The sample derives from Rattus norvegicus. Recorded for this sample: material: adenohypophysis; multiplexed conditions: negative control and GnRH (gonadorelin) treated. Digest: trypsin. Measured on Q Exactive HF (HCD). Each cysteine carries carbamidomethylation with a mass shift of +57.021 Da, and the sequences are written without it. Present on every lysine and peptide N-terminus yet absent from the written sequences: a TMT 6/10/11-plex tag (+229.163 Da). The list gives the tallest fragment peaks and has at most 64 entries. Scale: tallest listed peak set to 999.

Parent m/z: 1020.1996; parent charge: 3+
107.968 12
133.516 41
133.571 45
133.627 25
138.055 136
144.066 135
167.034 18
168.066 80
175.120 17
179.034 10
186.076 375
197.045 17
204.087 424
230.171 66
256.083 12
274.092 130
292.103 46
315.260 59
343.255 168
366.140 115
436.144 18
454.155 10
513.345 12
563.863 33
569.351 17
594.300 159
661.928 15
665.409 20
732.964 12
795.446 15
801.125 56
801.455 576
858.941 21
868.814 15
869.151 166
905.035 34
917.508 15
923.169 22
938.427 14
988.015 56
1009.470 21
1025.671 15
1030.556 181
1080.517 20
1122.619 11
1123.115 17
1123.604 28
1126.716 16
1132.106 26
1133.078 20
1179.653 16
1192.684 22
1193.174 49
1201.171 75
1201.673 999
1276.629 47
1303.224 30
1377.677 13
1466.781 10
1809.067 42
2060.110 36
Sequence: IPEKVTPVAATQDGFTNR with O-linked sugar of composition HexNAc1Hex1NeuAc1 (+656.228 Da); the site is not settled (prob. 90%)
Interpreted peaks: 175.120 = y1 | 594.300 = y5 | 938.427 = y8 | 1009.470 = y9 | 1080.517 = y10 | 1276.629 = y12 | 1377.677 = y13 | 917.508 = y15++ | 2060.110 = y17 | 1030.556 = y17++ | 343.255 = b1 | 569.351 = b3 | 1025.671 = b5 | 513.345 = b5++ | 1126.716 = b6 | 563.863 = b6++ | 661.928 = b8++ | 732.964 = b10++ | 1809.067 = b13 | 905.035 = b13++ | 315.260 = a1 | 138.055 = HexNAc fragment oxonium | 144.066 = HexNAc fragment oxonium | 168.066 = HexNAc-2H2O oxonium | 186.076 = HexNAc-H2O oxonium | 204.087 = HexNAc oxonium | 274.092 = NeuAc-H2O oxonium | 292.103 = NeuAc oxonium | 366.140 = HexHexNAc oxonium | 801.455 = Y0+++ | 869.151 = Y1+++ | 1201.673 = Y0++ | 1303.224 = Y1++ | 230.171 = tag ion